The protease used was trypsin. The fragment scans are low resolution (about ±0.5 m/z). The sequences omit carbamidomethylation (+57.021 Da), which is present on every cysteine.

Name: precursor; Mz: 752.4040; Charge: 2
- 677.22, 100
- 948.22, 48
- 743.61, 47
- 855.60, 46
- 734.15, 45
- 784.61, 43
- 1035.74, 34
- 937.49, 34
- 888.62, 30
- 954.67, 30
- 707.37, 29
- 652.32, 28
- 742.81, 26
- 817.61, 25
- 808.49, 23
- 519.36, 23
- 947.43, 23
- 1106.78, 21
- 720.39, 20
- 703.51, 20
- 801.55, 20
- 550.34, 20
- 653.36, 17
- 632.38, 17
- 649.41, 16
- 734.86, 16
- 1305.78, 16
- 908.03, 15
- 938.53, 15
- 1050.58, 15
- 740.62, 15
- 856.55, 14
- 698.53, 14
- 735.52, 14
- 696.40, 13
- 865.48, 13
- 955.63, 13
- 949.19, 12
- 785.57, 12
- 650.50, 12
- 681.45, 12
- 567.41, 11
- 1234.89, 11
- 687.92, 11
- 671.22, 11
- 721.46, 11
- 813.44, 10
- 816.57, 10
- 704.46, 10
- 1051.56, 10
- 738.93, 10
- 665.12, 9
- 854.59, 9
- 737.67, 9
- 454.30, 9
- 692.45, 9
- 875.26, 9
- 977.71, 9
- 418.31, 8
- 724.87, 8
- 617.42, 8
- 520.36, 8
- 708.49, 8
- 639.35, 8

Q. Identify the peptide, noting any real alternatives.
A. LLNLLETGTSDATR - 0.99

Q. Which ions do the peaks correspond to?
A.
b4	454.30
b5-NH3	550.34
b5	567.41
y6-H2O	632.38
y12++	639.35
b6	696.40
y7	707.37
y7 isotope	708.49
parent-H2O++	743.61
y8	808.49
b8	854.59
y9	937.49
y10	1050.58
y10 isotope	1051.56

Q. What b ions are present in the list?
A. b4, b5, b6 and b8.

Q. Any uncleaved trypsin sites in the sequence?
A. No.